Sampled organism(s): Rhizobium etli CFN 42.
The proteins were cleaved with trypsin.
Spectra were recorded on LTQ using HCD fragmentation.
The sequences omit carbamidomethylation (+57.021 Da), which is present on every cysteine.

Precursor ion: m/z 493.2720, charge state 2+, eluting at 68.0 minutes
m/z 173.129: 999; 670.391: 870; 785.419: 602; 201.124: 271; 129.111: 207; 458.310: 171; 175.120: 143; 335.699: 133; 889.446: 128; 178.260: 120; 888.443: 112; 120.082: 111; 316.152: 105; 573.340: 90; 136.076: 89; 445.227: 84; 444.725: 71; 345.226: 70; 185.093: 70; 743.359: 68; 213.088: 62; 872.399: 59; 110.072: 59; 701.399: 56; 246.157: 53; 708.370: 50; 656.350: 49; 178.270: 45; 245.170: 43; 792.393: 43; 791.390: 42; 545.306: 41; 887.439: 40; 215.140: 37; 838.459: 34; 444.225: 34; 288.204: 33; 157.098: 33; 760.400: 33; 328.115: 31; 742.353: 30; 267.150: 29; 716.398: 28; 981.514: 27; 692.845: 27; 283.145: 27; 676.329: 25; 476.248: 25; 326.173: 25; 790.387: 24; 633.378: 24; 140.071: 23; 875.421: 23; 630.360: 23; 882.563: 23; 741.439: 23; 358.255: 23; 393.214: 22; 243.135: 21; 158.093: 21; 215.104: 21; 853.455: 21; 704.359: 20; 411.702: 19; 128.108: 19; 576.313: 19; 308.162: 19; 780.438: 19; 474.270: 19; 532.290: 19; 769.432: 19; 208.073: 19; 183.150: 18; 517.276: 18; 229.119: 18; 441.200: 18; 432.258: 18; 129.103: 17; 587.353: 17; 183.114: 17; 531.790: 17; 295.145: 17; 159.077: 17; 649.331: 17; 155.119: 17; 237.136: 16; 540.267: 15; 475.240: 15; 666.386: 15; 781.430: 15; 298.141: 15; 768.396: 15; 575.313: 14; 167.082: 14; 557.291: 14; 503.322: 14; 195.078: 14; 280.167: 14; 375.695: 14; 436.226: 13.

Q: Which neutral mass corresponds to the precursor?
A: Applying (m/z − 1.00728) × 2 yields 984.529 Da.

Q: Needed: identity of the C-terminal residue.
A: Residue: arginine (R).

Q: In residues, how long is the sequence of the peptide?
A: Its length is 9 residues.

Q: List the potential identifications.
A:
  TVDPDLVAR | very strong

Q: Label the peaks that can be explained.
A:
m/z 175.120: y1
m/z 246.157: y2
m/z 345.226: y3
m/z 458.310: y4
m/z 573.340: y5
m/z 670.391: y6
m/z 335.699: y6++
m/z 785.419: y7
m/z 393.214: y7++
m/z 201.124: b2
m/z 316.152: b3
m/z 158.093: y1-NH3
m/z 768.396: y7-NH3
m/z 183.114: b2-H2O
m/z 298.141: b3-H2O
m/z 173.129: a2
m/z 185.093: int. DP-CO
m/z 213.088: int. DP
m/z 215.104: int. VD
m/z 229.119: int. DL
m/z 326.173: int. PDL
m/z 328.115: int. DPD
m/z 441.200: int. DPDL

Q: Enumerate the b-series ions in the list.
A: b2 and b3.